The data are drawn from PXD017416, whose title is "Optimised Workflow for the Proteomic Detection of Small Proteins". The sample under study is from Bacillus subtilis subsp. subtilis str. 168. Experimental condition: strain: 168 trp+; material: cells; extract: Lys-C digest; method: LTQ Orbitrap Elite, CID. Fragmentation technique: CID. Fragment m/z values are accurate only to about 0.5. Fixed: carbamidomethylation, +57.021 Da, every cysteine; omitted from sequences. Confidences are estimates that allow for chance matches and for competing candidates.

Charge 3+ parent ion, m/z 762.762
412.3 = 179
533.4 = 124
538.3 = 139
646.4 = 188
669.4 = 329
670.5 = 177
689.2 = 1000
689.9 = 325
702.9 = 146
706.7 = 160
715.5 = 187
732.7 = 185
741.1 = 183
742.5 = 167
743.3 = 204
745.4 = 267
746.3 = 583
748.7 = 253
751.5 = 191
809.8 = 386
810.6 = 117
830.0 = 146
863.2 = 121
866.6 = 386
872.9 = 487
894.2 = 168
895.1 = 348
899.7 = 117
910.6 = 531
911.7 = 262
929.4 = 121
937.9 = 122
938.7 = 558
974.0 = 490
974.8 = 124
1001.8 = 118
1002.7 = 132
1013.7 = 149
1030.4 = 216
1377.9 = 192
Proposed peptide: (+43.01)-ALIASGIQIPNYGSVLLTVADK
P(correct): 40%
Fragment matches: b4 412.3; y5 533.4; b6-H2O 538.3; y6 646.4; b7 669.4; b7 13C 670.5; y13²⁺ 689.2; y7-NH3 742.5; y14²⁺ 745.4; y15²⁺ 809.8; b9 910.6; b9 13C 911.7; y18²⁺ 937.9; y19²⁺ 974.0; y10 1002.7; y20²⁺ 1030.4